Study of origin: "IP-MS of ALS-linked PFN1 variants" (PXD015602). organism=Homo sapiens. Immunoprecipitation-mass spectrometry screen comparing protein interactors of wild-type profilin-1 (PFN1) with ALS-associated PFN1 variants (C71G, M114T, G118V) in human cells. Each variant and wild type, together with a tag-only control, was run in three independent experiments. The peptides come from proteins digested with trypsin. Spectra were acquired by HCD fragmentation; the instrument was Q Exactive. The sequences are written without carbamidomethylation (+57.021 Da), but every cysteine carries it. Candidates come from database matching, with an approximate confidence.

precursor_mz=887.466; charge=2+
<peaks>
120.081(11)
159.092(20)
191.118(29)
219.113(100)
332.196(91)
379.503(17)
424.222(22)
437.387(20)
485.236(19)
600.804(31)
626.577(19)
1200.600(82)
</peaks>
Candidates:
  AFLIEPEHVNTVGYGK	90%
Modified residues: none; Chemical formula: C82H124N20O24; Intensity explained: 79%; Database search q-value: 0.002; Species: Homo sapiens; Stretches of unproven order: A1-F2, I4-E5, P6-V12, G13-K16
Peak identities:
- imm(F), 120.08
- a2, 191.12
- b2, 219.11
- b3, 332.20
- y4, 424.22
- y11^2, 600.80
- y11, 1200.60